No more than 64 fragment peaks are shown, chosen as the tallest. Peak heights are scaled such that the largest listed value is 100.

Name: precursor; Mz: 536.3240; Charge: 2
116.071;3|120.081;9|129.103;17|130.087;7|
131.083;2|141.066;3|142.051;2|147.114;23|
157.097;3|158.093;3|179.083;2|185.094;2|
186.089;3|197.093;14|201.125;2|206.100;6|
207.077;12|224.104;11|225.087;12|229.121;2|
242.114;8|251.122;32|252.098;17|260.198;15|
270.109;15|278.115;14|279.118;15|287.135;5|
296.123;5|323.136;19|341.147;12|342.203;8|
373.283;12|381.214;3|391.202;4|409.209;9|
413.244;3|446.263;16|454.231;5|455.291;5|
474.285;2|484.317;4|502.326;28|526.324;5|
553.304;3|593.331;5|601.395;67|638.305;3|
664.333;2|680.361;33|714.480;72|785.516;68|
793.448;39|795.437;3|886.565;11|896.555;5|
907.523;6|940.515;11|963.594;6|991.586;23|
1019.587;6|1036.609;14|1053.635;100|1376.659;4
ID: (cam)-QTALVELLK
Probability correct: 0.75
Observed mass: 1070.633 Da
Ion assignments: 129.103 is y1-H2O; 130.087 is y1-NH3; 147.114 is y1; 158.093 is a1; 186.089 is b1; 201.125 is int VE-CO; 229.121 is int VE; 260.198 is y2; 270.109 is b2-NH3; 287.135 is b2; 341.147 is b3-NH3; 342.203 is int LVE; 373.283 is y3; 413.244 is int ALVE; 454.231 is b4-NH3; 455.291 is int LVEL; 484.317 is y4-H2O; 502.326 is y4; 553.304 is b5-NH3; 601.395 is y5; 714.480 is y6; 785.516 is y7; 886.565 is y8; 907.523 is b8-H2O

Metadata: The analysed material came from Homo sapiens. Enzymatic digestion was performed using trypsin. Acquisition was done on Orbitrap Exploris 480. The peak lists were processed by MaxQuant, which moves fragments of known charge to their 1+ m/z.